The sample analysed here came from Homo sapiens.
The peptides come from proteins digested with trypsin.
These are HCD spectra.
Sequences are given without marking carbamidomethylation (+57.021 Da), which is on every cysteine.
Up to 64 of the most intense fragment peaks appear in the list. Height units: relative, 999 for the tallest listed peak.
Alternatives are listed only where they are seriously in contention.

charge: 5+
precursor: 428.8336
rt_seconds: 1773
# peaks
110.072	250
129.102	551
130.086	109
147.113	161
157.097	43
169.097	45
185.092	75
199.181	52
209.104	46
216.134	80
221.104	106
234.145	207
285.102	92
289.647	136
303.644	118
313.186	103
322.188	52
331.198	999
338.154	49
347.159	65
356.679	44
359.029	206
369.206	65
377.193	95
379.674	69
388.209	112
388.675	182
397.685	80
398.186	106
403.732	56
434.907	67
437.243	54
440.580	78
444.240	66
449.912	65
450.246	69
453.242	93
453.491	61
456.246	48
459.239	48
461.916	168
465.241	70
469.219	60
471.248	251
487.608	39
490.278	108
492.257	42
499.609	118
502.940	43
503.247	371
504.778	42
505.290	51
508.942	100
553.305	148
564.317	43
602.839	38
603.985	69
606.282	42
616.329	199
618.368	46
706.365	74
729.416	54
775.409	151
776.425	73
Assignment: M[Oxidation]HLAHSTLKPAAHLIGDPSK (99%)
Mods: oxidation on M1
Chemical formula: C94H154N28O27S
Calculated monoisotopic mass: 2139.1259 Da
Matched intensity: 70%
Backbone bonds with an ion: 14 of 19
From protein: Lymphotoxin-alpha (LTA, P01374)
Identified fragments: y1 (147.113), y2 (234.145), y3 (331.198), y5 (503.247), y6 (616.329), y7 (729.416), y10 2+ (504.778), y11 2+ (553.305), y11 3+ (369.206), b2 (285.102), b3 (398.186), b4 (469.219), b5 (606.282), b5 2+ (303.644), b6 2+ (347.159), b7 2+ (397.685), b13 2+ (706.365), b13 3+ (471.248), b14 3+ (508.942), b17 3+ (603.985), y1-H2O (129.102), y1-NH3 (130.086), y2-H2O (216.134), y3-H2O (313.186), y3-H2O 2+ (157.097), b2-CH4SO (221.104), b6-H2O 2+ (338.154), b7-H2O 2+ (388.675), internal PA (169.097), internal PS (185.092), internal AH (209.104), internal HLA (322.188), internal PAAH (377.193), internal PAAHL (490.278), H immonium (110.072)